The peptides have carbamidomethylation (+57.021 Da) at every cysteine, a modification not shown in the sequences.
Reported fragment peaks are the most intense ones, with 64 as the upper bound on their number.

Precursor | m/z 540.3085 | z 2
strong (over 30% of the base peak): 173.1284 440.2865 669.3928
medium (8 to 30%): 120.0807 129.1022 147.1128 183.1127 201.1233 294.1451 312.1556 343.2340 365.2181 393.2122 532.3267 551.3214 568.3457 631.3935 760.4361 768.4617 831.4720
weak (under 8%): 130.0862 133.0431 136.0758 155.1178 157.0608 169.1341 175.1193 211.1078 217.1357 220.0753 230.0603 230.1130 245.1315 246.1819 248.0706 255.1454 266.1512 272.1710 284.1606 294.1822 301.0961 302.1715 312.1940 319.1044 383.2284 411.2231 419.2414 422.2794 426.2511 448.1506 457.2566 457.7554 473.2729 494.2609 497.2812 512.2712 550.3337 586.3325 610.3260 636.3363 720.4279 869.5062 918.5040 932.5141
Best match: (-17.03)-QTVSLQPVPK (confidence 60%) or (-17.03)-QVTSLQPVPK (confidence 35%)
Observed mass: 1078.602 Da
Fragment annotation for the leading candidate: 129.1022 y1-18, 130.0862 y1-17, 147.1128 y1, 284.1606 a3, 294.1451 b3-18, 294.1822 PVP internal, 312.1556 b3, 343.2340 y3, 422.2794 y4-18, 440.2865 y4, 494.2609 b5-18, 512.2712 b5, 551.3214 y5-17, 568.3457 y5, 768.4617 y7
Likely co-fragmented peptide: CSAEVLFPR, charge 2, m/z 539.77; its peaks: 175.1193 y1, 248.0706 b2, 272.1710 y2, 319.1044 b3, 419.2414 y3, 448.1506 b4, 532.3267 y4, 631.3935 y5, 760.4361 y6, 831.4720 y7, 918.5040 y8

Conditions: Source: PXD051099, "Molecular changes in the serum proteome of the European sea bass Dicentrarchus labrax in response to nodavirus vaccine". Species: Dicentrarchus labrax. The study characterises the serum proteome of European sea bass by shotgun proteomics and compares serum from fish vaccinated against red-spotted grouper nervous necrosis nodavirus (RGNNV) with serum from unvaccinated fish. The sample: material: blood serum. Digestion was done with trypsin. Instrument used: Orbitrap Exploris 480.